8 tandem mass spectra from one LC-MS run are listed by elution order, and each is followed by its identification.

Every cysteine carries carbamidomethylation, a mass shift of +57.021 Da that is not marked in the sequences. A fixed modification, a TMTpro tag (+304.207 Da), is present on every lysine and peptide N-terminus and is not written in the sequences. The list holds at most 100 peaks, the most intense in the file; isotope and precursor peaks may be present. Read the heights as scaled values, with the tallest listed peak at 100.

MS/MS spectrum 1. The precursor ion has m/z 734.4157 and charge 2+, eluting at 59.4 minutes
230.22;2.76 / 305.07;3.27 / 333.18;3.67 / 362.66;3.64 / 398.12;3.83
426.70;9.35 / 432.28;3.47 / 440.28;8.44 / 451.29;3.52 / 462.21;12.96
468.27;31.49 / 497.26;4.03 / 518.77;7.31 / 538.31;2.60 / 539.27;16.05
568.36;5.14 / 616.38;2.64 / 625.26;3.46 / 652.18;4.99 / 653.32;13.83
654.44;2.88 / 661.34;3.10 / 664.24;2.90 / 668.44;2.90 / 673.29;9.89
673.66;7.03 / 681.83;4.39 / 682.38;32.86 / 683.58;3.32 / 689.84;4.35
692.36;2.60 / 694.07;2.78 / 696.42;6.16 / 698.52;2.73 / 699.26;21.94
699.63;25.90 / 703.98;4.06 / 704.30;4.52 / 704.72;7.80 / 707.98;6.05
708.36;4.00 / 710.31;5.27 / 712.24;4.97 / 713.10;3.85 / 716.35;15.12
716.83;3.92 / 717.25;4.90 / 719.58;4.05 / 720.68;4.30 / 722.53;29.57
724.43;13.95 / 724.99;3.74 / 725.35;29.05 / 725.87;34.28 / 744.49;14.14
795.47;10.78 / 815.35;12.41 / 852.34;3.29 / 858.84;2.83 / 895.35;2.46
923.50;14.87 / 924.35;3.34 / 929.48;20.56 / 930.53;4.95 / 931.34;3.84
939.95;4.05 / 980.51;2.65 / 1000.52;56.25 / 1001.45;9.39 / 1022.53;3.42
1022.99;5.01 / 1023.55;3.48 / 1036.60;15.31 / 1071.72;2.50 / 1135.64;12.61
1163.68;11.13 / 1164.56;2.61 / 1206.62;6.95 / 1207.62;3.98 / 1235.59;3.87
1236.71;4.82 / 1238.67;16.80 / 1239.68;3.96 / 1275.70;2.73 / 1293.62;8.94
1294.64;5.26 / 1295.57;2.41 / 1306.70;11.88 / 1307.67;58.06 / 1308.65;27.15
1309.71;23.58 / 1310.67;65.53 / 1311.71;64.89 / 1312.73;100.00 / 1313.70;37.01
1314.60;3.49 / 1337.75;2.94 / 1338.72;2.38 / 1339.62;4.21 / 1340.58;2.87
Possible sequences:
1) YANAAGAIVASR: very high, 99%
Mods: only the fixed ones
Precursor error: +0.2 ppm
Neutral mass: 1466.817 Da
What each peak is: 1000.52 (y11); 725.87 (p-H2O²⁺); 468.27 (b1); 929.48 (y10); 539.27 (b2); 1036.60 (b8); 923.50 (b7); 744.49 (y8); 724.43 (b4); 653.32 (b3); 1135.64 (b9); 815.35 (y9); 795.47 (b5); 673.29 (y7); 1001.45 (y11 iso1); 1293.62 (b11); 440.28 (a1); 1206.62 (b10); 696.42 (a4); 1294.64 (b11 iso1); 930.53 (y10 iso1); 1207.62 (b10 iso1); 333.18 (y3); 432.28 (y4); 625.26 (a3); 924.35 (b7 iso1); 654.44 (b3 iso1); 1275.70 (b11-H2O); 616.38 (y6)

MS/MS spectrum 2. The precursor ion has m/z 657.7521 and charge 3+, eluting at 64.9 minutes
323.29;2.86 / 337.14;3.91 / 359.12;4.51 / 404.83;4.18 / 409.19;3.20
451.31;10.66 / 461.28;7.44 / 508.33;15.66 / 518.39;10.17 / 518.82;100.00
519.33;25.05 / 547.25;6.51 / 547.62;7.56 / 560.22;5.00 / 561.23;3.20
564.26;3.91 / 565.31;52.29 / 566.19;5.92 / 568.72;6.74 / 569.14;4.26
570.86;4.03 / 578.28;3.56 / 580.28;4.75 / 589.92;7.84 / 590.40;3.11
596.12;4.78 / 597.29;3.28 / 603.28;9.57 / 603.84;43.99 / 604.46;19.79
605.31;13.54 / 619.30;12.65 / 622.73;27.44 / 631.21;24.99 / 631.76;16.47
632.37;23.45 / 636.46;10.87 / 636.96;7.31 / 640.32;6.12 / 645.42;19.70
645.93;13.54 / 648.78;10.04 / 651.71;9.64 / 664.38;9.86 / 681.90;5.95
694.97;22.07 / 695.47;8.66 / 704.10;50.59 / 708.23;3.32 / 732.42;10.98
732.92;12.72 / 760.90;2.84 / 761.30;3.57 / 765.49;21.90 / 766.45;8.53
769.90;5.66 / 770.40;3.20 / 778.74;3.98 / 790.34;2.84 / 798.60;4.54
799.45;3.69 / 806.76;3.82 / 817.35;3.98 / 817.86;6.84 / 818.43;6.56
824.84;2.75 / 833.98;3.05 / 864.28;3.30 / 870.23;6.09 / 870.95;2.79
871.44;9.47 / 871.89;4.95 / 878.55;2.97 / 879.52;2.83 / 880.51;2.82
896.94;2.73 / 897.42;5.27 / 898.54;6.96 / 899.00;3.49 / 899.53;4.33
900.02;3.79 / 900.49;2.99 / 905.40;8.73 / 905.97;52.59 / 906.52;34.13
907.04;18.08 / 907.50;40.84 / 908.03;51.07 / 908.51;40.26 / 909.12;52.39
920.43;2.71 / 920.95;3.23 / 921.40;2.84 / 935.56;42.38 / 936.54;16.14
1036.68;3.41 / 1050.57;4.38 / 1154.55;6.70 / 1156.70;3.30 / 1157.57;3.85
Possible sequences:
1) AKIDGITVGGK: very high, 99%
Mods: only the fixed ones
Precursor error: -0.1 ppm
Neutral mass: 1970.234 Da
What each peak is: 518.82 (b4²⁺); 565.31 (y3); 704.10 (b8²⁺); 603.84 (b6²⁺); 935.56 (y7); 694.97 (b8-H2O²⁺); 765.49 (y5); 645.42 (b7-H2O²⁺); 936.54 (y7 iso1); 508.33 (y2); 732.92 (b9²⁺); 451.31 (y1); 664.38 (y4); 651.71 (p-H2O³⁺); 766.45 (y5 iso1); 566.19 (y3 iso1); 1050.57 (y8); 1036.68 (b4); 878.55 (y6)

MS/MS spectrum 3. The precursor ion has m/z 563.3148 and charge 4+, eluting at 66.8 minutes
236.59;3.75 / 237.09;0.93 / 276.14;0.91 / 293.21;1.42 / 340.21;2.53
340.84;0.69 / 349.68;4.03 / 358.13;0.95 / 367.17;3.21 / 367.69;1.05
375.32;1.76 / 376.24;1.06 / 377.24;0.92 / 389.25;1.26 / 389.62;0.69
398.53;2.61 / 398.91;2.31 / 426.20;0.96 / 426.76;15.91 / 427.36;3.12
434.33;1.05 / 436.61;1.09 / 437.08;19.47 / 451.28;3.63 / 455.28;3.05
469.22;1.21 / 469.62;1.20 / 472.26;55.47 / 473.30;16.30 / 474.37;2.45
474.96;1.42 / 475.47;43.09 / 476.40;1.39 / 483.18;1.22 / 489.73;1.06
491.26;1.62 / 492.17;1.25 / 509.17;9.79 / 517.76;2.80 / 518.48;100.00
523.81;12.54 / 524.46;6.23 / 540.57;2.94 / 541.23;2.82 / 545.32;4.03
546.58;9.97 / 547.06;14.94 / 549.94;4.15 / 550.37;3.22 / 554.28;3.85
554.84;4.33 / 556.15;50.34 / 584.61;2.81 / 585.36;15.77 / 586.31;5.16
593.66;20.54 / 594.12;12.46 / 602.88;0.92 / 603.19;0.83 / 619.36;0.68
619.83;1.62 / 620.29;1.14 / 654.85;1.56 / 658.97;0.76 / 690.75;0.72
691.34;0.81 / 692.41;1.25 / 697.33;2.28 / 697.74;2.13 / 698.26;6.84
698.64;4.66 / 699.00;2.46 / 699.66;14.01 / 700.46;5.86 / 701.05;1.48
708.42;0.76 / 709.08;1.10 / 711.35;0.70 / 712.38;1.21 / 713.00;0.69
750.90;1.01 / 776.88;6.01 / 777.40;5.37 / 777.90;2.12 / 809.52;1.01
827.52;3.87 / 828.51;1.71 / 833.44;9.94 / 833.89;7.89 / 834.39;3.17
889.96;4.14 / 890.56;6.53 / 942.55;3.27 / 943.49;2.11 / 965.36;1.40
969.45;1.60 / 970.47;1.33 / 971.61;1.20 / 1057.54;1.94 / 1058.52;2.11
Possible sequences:
1) KDGHFDDELLPVTR: very high, 99%
Mods: only the fixed ones
Precursor error: -0.0 ppm
Neutral mass: 2249.230 Da
What each peak is: 518.48 (b8³⁺); 472.26 (y4); 556.15 (b9³⁺); 475.47 (b7³⁺); 593.66 (b10³⁺ or y10-H2O²⁺); 473.30 (y4 iso1); 426.76 (b2²⁺); 585.36 (y5); 699.66 (y12²⁺); 523.81 (b4²⁺); 833.44 (b9²⁺); 776.88 (b8²⁺); 586.31 (y5 iso1); 698.64 (y6); 889.96 (b10²⁺); 827.52 (y7); 942.55 (y8); 943.49 (y8 iso1); 828.51 (y7 iso1)

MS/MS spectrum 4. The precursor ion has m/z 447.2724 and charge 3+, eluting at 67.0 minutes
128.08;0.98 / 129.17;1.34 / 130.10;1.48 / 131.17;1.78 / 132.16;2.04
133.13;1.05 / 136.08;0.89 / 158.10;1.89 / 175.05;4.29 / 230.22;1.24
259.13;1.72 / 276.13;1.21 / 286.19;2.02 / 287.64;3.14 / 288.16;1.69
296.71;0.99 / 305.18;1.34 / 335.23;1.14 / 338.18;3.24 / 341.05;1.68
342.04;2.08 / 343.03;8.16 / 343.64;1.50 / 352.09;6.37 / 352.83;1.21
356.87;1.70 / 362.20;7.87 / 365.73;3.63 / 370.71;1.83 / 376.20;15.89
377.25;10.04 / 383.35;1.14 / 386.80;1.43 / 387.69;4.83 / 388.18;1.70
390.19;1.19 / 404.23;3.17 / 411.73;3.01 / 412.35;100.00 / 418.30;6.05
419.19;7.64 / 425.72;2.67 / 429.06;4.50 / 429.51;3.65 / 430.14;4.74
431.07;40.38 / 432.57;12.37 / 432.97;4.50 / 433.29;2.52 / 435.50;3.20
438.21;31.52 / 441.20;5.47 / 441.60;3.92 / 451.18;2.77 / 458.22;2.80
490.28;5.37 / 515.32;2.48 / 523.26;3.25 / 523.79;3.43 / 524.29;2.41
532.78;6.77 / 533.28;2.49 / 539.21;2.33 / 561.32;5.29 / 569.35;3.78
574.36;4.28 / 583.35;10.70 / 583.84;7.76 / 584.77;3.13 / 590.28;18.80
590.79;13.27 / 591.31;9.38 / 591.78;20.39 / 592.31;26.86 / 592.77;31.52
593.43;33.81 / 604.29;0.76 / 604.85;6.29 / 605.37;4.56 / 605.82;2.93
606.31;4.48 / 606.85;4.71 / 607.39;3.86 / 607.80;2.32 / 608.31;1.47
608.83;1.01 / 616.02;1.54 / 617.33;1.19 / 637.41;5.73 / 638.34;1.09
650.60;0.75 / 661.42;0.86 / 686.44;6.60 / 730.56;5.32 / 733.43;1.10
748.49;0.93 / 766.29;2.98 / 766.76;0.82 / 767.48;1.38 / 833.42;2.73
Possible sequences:
1) LREFLTTR: high, 90%
Mods: only the fixed ones
Precursor error: +0.7 ppm
Neutral mass: 1338.795 Da
What each peak is: 583.35 (b7²⁺); 418.30 (b1); 637.41 (y5); 490.28 (y4); 175.05 (y1); 766.29 (y6); 638.34 (y5 iso1)

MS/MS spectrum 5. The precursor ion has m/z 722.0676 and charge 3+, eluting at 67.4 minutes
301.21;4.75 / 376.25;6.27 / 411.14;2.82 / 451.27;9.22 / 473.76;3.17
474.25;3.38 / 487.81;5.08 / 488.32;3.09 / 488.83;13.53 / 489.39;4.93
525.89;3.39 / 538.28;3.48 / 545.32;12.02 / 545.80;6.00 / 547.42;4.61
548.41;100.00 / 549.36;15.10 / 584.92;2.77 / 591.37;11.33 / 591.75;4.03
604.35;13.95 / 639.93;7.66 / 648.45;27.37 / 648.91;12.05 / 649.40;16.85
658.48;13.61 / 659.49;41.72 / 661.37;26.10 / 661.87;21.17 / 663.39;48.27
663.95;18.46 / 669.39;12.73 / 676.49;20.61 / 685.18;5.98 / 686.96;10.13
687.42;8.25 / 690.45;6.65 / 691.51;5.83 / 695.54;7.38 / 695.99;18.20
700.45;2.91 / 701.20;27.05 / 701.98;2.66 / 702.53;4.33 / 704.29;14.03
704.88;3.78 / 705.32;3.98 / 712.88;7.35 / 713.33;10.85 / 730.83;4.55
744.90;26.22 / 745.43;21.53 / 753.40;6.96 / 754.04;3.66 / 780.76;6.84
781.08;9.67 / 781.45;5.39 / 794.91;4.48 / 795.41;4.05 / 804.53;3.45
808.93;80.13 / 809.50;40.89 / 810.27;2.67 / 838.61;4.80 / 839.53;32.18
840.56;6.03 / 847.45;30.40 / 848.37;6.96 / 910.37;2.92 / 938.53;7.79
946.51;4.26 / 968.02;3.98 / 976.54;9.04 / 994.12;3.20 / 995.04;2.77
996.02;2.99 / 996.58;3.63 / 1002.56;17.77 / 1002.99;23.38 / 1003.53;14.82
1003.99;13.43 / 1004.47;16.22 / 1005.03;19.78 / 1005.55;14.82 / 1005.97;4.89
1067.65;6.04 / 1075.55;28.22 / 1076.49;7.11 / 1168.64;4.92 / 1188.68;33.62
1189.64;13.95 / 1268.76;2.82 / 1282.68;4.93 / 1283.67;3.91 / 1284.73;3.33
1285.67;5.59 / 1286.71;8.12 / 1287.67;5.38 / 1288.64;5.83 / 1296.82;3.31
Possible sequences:
1) ALDAGDVELHYQPK: very high, 99%
Mods: only the fixed ones
Precursor error: -0.5 ppm
Neutral mass: 2163.181 Da
What each peak is: 548.41 (y2); 808.93 (b12²⁺); 663.39 (b10²⁺); 659.49 (y8²⁺); 1188.68 (b9); 839.53 (y4); 847.45 (b6); 1075.55 (b8); 744.90 (b11²⁺); 676.49 (y3); 549.36 (y2 iso1); 604.35 (b3); 1189.64 (b9 iso1); 658.48 (y3-H2O); 488.83 (y5²⁺); 545.32 (y6²⁺); 781.08 (y11²⁺); 451.27 (y1); 976.54 (y5); 1076.49 (b8 iso1); 848.37 (b6 iso1); 376.25 (b1); 840.56 (y4 iso1); 489.39 (b2); 838.61 (y12²⁺); 946.51 (b7); 538.28 (b8²⁺); 473.76 (b7²⁺)

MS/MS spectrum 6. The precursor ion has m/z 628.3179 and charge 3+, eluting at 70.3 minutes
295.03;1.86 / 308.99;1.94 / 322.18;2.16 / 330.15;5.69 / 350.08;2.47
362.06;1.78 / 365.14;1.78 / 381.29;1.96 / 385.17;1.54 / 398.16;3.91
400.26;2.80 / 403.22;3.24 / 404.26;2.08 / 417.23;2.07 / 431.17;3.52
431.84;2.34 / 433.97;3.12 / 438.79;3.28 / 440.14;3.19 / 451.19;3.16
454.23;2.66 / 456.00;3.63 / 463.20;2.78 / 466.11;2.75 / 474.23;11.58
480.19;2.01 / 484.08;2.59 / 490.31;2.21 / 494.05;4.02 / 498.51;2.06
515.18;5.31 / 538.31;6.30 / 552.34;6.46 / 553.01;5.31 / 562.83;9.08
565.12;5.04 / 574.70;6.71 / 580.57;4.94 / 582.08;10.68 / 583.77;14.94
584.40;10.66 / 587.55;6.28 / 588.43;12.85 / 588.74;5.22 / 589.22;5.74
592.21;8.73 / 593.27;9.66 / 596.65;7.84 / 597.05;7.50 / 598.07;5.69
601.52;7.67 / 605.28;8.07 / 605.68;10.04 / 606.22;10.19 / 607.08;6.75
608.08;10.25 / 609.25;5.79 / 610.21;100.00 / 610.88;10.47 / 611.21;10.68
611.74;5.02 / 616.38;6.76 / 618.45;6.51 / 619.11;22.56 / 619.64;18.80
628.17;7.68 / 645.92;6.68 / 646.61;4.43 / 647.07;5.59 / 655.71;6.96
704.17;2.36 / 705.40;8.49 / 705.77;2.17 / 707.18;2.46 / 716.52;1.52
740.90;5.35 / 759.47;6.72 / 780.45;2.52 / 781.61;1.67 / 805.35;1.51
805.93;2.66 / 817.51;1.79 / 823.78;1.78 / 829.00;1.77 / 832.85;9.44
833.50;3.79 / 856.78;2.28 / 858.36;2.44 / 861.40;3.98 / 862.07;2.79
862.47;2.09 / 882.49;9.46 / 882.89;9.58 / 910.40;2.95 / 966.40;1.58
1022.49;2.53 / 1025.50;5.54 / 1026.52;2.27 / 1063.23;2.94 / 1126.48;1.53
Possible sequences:
1) EM(ox)TLDDVDAVAEVR: high, 90%
Mods: oxidation on M2
Precursor error: +0.2 ppm
Neutral mass: 1881.932 Da
What each peak is: 474.23 (y4); 882.49 (a5); 562.83 (b7²⁺); 705.40 (b10²⁺); 759.47 (y7); 1025.50 (b6); 403.22 (y3); 910.40 (b5); 1026.52 (b6 iso1)

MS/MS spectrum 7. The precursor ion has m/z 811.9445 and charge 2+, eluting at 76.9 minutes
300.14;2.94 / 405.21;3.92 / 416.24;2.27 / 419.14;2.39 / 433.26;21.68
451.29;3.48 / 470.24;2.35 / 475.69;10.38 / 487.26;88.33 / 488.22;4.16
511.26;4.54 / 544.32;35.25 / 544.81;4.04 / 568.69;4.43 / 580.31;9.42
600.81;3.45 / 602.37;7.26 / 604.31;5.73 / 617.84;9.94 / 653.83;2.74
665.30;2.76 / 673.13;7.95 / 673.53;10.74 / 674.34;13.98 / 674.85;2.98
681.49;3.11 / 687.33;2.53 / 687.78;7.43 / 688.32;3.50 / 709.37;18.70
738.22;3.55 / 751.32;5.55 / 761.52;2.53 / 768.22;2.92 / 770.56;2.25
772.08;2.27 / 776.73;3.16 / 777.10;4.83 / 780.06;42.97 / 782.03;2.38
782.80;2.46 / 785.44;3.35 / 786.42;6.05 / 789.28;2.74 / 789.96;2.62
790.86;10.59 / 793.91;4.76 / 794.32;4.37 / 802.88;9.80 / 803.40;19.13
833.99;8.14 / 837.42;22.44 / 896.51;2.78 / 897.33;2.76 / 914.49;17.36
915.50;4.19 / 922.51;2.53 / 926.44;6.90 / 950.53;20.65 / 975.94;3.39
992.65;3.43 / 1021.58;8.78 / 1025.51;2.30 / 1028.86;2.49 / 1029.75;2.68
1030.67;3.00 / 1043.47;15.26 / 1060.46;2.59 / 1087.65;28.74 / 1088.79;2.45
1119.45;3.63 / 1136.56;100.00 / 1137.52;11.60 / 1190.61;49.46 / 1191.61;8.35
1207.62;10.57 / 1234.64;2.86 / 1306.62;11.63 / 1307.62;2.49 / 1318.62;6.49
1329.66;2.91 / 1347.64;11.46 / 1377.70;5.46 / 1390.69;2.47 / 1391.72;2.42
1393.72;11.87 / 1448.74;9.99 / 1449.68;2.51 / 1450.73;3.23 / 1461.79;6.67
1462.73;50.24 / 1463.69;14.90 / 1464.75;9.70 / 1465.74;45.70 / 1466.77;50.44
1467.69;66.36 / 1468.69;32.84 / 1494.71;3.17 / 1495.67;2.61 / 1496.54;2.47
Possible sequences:
1) QFEQIADAVAAR: very high, 99%
Mods: only the fixed ones
Precursor error: -0.3 ppm
Neutral mass: 1621.874 Da
What each peak is: 1136.56 (b7); 487.26 (y5); 1190.61 (y11); 837.42 (b4); 433.26 (b1); 950.53 (b5); 709.37 (b3); 914.49 (y9); 1043.47 (y10); 1306.62 (b9); 1137.52 (b7 iso1); 673.53 (y7); 1207.62 (b8); 1448.74 (b11); 802.88 (p-H2O²⁺); 580.31 (b2); 1021.58 (b6); 1191.61 (y11 iso1); 602.37 (y6); 786.42 (y8); 1377.70 (b10); 915.50 (y9 iso1); 488.22 (y5 iso1); 405.21 (a1); 1119.45 (b7-NH3); 300.14 (y3-NH3); 896.51 (y9-H2O); 922.51 (a5); 1449.68 (b11 iso1); 1307.62 (b9 iso1); 470.24 (y5-NH3); 1025.51 (y10-H2O); 416.24 (y4)

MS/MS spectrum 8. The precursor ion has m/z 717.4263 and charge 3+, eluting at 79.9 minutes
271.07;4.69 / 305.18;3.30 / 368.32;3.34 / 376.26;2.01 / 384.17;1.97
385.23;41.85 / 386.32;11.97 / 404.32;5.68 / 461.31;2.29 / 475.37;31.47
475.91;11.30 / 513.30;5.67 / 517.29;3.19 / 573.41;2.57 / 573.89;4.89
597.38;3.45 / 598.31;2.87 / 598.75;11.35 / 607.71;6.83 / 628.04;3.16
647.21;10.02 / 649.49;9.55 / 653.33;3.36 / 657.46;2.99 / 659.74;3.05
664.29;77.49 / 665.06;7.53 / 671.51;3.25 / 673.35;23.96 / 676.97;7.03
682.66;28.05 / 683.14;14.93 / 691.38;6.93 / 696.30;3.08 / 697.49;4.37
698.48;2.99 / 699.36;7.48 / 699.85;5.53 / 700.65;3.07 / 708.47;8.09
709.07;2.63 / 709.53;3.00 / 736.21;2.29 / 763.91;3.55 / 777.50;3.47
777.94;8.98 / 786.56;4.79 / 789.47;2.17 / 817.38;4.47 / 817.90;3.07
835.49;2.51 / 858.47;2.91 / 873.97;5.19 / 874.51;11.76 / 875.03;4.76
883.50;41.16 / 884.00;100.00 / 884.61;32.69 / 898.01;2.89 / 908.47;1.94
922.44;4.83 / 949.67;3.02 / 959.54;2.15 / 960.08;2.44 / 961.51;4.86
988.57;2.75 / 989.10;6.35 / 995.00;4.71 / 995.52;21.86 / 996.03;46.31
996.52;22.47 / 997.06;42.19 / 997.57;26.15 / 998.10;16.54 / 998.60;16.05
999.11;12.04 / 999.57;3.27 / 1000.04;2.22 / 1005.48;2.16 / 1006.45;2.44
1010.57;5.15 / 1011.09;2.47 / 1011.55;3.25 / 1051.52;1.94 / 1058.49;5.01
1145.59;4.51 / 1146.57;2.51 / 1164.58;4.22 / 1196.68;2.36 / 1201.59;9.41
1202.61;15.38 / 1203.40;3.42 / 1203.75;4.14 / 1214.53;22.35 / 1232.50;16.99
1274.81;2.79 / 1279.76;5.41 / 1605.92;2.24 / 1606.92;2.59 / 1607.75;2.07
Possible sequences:
1) VLKPVFTCPDPIR: very high, 99%
Mods: only the fixed ones
Precursor error: -0.4 ppm
Neutral mass: 2149.257 Da
What each peak is: 884.00 (b10²⁺); 385.23 (y3); 475.37 (b3²⁺); 386.32 (y3 iso1); 647.21 (b6²⁺); 1201.59 (y10); 777.94 (b8²⁺); 404.32 (b1); 873.97 (y12²⁺); 697.49 (b7²⁺); 597.38 (y5); 517.29 (b2); 949.67 (b3); 858.47 (y7); 1005.48 (y8); 376.26 (a1)

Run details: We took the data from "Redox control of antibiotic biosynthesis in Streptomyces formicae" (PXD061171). Biological source: Streptomyces formicae. Recorded for this sample: material: whole-cell biomass; medium: SFM agar; time: 5 days growth. Cleavage enzyme: trypsin. Mass spectrometer: Orbitrap Eclipse. Fragmentation method: CID. The fragment scans are low resolution (about ±0.5 m/z).